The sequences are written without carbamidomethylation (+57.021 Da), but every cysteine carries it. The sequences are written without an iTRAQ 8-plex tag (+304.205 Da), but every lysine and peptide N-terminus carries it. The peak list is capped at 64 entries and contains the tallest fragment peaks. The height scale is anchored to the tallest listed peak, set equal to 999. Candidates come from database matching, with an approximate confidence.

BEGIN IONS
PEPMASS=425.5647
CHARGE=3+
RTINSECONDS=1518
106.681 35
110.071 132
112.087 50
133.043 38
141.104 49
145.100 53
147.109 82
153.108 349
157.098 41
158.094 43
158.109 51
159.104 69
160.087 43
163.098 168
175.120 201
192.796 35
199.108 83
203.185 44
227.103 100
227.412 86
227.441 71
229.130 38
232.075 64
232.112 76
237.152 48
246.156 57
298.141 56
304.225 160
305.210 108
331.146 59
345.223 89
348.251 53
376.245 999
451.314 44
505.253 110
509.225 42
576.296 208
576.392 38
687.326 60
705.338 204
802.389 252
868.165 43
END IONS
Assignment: APPEACVAR
Match confidence: confident
Mods: only the fixed ones
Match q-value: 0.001
Matched peaks: y1 at 175.120, y2 at 246.156, y3 at 345.223, y4 at 505.253, y5 at 576.296, y6 at 705.338, y7 at 802.389, b1 at 376.245, y1-NH3 at 158.094, y2-NH3 at 229.130, y6-H2O at 687.326, a1 at 348.251, internal-PE-CO at 199.108, internal-PE at 227.103, internal-AC at 232.075, internal-PEA at 298.141, internal-ACV at 331.146, R-NH3 immonium at 112.087, C(cam) immonium at 133.043, tag ion at 305.210

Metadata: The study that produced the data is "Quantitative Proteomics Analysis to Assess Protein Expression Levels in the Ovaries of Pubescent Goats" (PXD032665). Organism: Capra hircus. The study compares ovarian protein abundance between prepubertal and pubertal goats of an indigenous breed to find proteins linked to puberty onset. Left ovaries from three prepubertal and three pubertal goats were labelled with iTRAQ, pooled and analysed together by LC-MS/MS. Recorded for this sample: strain: Anhui white goat; material: ovary; itraq mix: prepubertal and pubertal ovaries. Peptides were produced with trypsin as the protease. Which instrument? Q Exactive HF.